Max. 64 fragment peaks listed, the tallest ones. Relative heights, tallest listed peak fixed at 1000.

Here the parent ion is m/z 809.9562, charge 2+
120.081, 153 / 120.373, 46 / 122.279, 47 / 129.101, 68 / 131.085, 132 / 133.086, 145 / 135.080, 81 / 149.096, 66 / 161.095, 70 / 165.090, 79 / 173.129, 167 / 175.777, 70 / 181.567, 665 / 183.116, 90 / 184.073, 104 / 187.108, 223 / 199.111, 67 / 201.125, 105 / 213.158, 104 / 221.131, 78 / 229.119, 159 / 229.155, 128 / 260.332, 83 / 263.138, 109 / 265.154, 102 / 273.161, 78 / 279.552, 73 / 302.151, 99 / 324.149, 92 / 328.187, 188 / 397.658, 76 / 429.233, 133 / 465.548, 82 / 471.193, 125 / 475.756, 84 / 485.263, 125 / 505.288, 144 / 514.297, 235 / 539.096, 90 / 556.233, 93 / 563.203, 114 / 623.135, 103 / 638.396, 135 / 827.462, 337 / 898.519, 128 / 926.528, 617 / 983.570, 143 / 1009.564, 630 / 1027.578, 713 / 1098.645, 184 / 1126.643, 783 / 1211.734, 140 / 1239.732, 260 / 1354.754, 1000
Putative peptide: [Acetyl]-TDLLRSVVTVIDVF [0.99]
Modified residues: acetylation on the N-terminus
Calculated mass: 1617.8978 Da
Share of listed intensity explained: 64%
Backbone bonds with an ion: 7 of 13
Organism: Homo sapiens
Order not shown by the fragments: T1-L4, R5-V7, V13-F14
Explained peaks: 120.081 (immonium F); 173.129 (internal-VT-CO); 187.108 (internal-SV); 201.125 (internal-VT); 213.158 (internal-VI); 229.119 (internal-DL); 265.154 (y2); 328.187 (internal-VID); 429.233 (internal-TVID); 485.263 (b4); 505.288 (b9-H2O^2); 514.297 (b9^2); 827.462 (b7); 926.528 (b8); 1009.564 (b9-H2O); 1027.578 (b9); 1098.645 (a10); 1126.643 (b10); 1211.734 (a11); 1239.732 (b11); 1354.754 (b12)

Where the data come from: The biological source of the sample is Homo sapiens. For digestion, chymotrypsin was used. Precursors were fragmented using HCD; instrument: Orbitrap Eclipse.